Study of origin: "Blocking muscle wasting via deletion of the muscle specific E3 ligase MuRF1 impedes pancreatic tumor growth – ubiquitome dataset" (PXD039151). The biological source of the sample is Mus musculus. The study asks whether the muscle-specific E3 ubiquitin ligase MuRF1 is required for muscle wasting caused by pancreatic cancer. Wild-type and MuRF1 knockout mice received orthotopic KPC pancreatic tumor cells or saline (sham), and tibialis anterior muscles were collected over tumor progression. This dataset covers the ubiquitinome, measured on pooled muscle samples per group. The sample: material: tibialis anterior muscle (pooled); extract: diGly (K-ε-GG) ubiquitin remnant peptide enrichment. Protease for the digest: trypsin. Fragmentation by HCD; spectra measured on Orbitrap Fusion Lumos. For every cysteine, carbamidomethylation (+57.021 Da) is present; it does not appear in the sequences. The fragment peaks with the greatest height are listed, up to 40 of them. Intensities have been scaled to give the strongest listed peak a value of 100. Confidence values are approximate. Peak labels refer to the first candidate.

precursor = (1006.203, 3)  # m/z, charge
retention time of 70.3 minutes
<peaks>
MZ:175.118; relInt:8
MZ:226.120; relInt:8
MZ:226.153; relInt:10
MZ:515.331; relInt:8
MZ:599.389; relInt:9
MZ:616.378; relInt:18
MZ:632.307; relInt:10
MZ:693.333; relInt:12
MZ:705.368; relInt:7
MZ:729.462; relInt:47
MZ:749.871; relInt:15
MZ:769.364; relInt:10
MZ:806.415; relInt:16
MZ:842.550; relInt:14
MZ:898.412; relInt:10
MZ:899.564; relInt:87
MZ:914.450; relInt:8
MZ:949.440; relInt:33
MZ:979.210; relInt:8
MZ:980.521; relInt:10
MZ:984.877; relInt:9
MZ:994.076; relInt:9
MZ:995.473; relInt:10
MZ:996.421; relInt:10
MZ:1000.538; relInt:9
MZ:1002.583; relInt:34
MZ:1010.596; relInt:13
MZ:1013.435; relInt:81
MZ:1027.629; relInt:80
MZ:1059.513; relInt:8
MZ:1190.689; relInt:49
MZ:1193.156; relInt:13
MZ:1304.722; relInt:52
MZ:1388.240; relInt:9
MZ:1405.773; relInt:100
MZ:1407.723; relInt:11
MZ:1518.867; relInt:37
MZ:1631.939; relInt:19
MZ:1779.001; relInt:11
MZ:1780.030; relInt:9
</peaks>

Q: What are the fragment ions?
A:
- 175.118: y1
- 226.120: b2-NH3
- 226.153: internal PK
- 515.331: y4
- 599.389: internal PKFLI
- 616.378: y5
- 632.307: b5
- 693.333: b11 2+
- 705.368: b6-CH4SO
- 729.462: y6
- 749.871: b12 2+
- 769.364: b6
- 806.415: b13 2+
- 842.550: y7
- 898.412: b7
- 899.564: y8
- 949.440: b8-CH4SO
- 994.076: y17-NH3 2+
- 995.473: b16 2+
- 996.421: b8-NH3
- 1000.538: parent-NH3 3+
- 1002.583: y17 2+
- 1010.596: y9-NH3
- 1013.435: b8
- 1027.629: y9
- 1059.513: b17 2+
- 1190.689: y10
- 1193.156: y20 2+
- 1304.722: y11
- 1405.773: y12
- 1518.867: y13
- 1631.939: y14
- 1779.001: y15

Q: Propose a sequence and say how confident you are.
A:
1. NKM(+15.99)EIHEDPKFLITNYQGILTLNIR, 99%

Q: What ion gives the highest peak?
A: At m/z 1405.773 the ion is y12, which denotes the last 12 residues (TNYQGILTLNIR), charge 1+.

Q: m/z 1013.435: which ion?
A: It is b8 at m/z 1013.435: the first 8 residues (NKMEIHED), charge 1+.